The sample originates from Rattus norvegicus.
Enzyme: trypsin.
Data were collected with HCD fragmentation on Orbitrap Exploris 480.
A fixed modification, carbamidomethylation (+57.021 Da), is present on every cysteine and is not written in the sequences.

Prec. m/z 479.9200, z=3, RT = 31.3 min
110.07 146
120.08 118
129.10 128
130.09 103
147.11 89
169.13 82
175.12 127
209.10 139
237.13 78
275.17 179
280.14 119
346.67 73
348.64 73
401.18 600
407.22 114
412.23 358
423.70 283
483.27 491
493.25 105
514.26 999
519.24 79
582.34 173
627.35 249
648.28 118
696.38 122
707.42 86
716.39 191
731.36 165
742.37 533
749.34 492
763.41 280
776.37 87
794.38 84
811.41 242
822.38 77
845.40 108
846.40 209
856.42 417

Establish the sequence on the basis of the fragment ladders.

The 3+ precursor ion, m/z 479.9200, has neutral mass 1436.738 Da.

y ladder from the C-terminus, baseline water + proton = 19.018:
y1 147.11: +128.09 = K
y? 275.17: +128.06 = possibly Q, or A + G (order not shown)
y? 412.23: +137.06 = H
y? 483.27: +71.04 = A
y? 582.34: +99.07 = V
y? 696.38: +114.04 = N
y? 811.41: +115.03 = a gap consistent with D
Step from the final y ion to the whole peptide (MH+): 626.34 = a gap that this step does not resolve

b series, read from the N-terminus, starting from a proton (1.007):
b? 401.18: +400.17 = a gap that this step does not resolve
b? 514.26: +113.08 = L/I
b? 627.35: +113.09 = L/I
b? 742.37: +115.02 = a gap consistent with D
b? 856.42: +114.05 = N

So far the sequence reads [400.17 Da]LL[115.02 Da]NVAH[128.06 Da]K, with masses in place of the unread parts. Any L could be I.

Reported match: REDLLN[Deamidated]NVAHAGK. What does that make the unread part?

RED weighs 400.171, for the gap of 400.17.
N[Deamidated] weighs 115.027, for the gap of 115.02.
AG weighs 128.059, for the gap of 128.06.
Whole peptide: calculated 1436.737 Da, measured 1436.738.

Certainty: 0.98
Explained peaks: 110.07 imm. H | 129.10 y1-H2O | 130.09 y1-NH3 | 147.11 y1 | 209.10 internal AH | 275.17 y3 | 280.14 internal AHA | 401.18 b3 | 412.23 y4 | 483.27 y5 | 514.26 b4 | 582.34 y6 | 627.35 b5 | 696.38 y7 | 742.37 b6 | 794.38 y8-NH3 | 811.41 y8 | 856.42 b7